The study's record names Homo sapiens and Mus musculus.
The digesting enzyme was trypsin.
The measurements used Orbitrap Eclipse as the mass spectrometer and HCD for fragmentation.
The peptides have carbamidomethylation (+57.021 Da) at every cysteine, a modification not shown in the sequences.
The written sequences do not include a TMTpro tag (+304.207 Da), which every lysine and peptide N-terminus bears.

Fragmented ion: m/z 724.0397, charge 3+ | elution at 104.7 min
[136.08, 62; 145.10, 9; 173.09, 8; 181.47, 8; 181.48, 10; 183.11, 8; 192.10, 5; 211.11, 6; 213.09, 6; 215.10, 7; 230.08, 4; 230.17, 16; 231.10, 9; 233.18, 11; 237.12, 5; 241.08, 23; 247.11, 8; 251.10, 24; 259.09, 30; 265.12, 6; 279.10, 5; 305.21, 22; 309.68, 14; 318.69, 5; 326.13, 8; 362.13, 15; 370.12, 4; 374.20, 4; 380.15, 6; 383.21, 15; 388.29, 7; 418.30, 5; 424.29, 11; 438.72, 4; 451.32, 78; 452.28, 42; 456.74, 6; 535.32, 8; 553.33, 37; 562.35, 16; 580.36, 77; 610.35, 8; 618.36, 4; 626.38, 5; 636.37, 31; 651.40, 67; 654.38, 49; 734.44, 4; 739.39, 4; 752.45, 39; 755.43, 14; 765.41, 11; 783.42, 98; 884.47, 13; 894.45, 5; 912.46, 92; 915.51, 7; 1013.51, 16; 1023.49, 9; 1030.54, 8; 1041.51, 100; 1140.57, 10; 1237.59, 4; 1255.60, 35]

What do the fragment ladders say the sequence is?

Precursor at m/z 724.0397 and 3+, hence neutral mass 2169.097 Da.

We read the y series from the C-terminus, starting from water plus a proton (19.018):
y1 451.32: +432.30 = K(+304.21)
y2 580.36: +129.04 = E
y3 651.40: +71.04 = A
y4 752.45: +101.05 = T
y5 915.51: +163.06 = Y
y6 1030.54: +115.03 = D
Gap between the last y ion and the whole peptide (MH+): 1139.56 = a gap (residues unknown)

The b series is read from the N-terminus and starts from a proton (1.007):
b1 452.28: +451.27 = F with the terminal +304.21
b2 553.33: +101.05 = T
b3 654.38: +101.05 = T
b4 783.42: +129.04 = E
b5 912.46: +129.04 = E
b6 1041.51: +129.05 = E
b7 1140.57: +99.06 = V
b8 1255.60: +115.03 = D

The peptide FTTEEEVDYTAEK is the match, with a theoretical mass of 2169.097 Da.

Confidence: almost certain
Peaks accounted for: imm Y 136.08 | int. TA-28 145.10 | int. TA 173.09 | int. TE-18 213.09 | int. VD 215.10 | int. TE 231.10 | int. YT-28 237.12 | int. EE-18 241.08 | int. YT-18 247.11 | int. DY-28 251.10 | int. EE 259.09 | int. YT 265.12 | int. DY 279.10 | intact tag 305.21 | int. DYT-18 362.13 | int. DYT 380.15 | a1 424.29 | y1 451.32 | b1 452.28 | b2-18 535.32 | b2 553.33 | y2-18 562.35 | y2 580.36 | a3 626.38 | b3-18 636.37 | y3 651.40 | b3 654.38 | y4-18 734.44 | y4 752.45 | a4 755.43 | b4-18 765.41 | b4 783.42 | a5 884.47 | b5-18 894.45 | b5 912.46 | y5 915.51 | y6-17 1013.51 | b6-18 1023.49 | y6 1030.54 | b6 1041.51 | b7 1140.57 | b8-18 1237.59 | b8 1255.60